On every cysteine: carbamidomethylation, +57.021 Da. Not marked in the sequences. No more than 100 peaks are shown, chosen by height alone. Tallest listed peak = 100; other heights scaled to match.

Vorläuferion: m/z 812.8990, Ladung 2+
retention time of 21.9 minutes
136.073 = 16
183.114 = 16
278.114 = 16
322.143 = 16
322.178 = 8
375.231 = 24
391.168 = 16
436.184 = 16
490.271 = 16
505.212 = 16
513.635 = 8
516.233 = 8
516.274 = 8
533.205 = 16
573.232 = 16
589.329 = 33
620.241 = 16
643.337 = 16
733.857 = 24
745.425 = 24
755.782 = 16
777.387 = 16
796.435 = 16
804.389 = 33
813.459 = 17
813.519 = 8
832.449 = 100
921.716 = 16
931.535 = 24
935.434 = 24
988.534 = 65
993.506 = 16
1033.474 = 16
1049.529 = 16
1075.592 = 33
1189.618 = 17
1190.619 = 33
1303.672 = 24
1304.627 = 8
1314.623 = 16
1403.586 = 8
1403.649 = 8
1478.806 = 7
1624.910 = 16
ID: SAYNNSGVSGVVDSLR
Estimated confidence: very strong
Next best: none
PTMs: none; Error: -1.1 ppm; Intensity explained: 58%; Cleavages seen: 11 of 15; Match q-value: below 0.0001
Fragment matches: 375.231: y3+; 490.271: y4+; 589.329: y5+; 745.425: y7+; 832.449: y8+; 931.535: y9+; 988.534: y10+; 1075.592: y11+; 1189.618: y12+; 1303.672: y13+; 733.857: y14++; 322.143: b3+; 436.184: b4+; 643.337: y13-H2O++; 533.205: b5-NH3+; 620.241: b6-NH3+; 804.389: parent-NH3++; 278.114: internal-YN

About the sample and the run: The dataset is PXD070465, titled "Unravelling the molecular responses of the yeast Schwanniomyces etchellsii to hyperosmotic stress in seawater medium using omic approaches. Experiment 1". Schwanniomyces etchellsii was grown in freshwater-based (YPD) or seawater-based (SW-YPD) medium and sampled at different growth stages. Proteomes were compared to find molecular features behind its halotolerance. The sample: organism: Schwanniomyces etchellsii; strain: CECT 11406; material: yeast cells. The proteins underwent trypsin digestion. Instrument = TripleTOF 6600+.